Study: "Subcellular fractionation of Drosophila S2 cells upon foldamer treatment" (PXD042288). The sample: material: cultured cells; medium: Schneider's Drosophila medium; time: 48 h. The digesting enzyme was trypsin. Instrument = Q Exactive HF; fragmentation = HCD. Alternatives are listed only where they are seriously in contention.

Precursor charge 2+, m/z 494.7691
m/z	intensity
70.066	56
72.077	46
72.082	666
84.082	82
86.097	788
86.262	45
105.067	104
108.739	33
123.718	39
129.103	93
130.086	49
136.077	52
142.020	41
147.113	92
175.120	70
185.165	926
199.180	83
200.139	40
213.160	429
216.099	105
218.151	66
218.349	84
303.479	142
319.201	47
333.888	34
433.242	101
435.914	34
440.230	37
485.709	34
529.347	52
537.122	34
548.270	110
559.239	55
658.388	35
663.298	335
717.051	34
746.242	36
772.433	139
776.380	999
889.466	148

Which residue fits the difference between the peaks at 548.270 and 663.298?
The difference is 115.028, which corresponds to aspartate (D), residue mass 115.027.

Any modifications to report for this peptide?
No modification to report.

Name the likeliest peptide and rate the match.
VLLDDNTAK
P(correct): 0.99
Could also be: none in contention

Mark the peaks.
mz,ion
72.082,imm. V
84.082,imm. K-NH3
86.097,imm. L/I
129.103,y1-H2O
130.086,y1-NH3
147.113,y1
185.165,a2
200.139,y2-H2O
213.160,b2
216.099,int(NT)
218.151,y2
319.201,y3
433.242,y4
548.270,y5
663.298,y6
776.380,y7
889.466,y8

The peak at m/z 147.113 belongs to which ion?
At m/z 147.113: y1, corresponding to the last residue (K), charge 1+.

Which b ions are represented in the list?
b2.